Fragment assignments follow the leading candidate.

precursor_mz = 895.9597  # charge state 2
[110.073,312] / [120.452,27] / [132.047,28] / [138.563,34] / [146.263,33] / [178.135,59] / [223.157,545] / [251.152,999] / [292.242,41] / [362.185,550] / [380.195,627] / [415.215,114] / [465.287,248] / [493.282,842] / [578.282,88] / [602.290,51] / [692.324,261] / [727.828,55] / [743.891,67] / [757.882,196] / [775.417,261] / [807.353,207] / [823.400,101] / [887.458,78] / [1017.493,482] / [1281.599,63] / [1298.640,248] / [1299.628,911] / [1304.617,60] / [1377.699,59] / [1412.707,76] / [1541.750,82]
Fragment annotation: 415.215 y3 +HMK | 578.282 y4 +Y | 692.324 y5 +N | 1298.640 y11 | 251.152 b2 +HL | 380.195 b3 +E | 493.282 b4 +L | 775.417 b7 +PGQ | 362.185 b3-H2O | 223.157 a2 | 465.287 a4 | 110.073 imm(H)
Possible identities:
1. HLELPGQPLNNYHMK, probability 0.99
Elemental formula: C80H123N23O22S
Calculated monoisotopic mass: 1789.8934 Da
Precursor mass error: +6.4 ppm
Share of listed intensity explained: 65%
Cleavages seen: 7 of 14
Measured neutral mass: 1789.905 Da

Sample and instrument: The sample analysed here came from Homo sapiens. Proteins were subjected to digestion with trypsin. The data were collected using HCD fragmentation.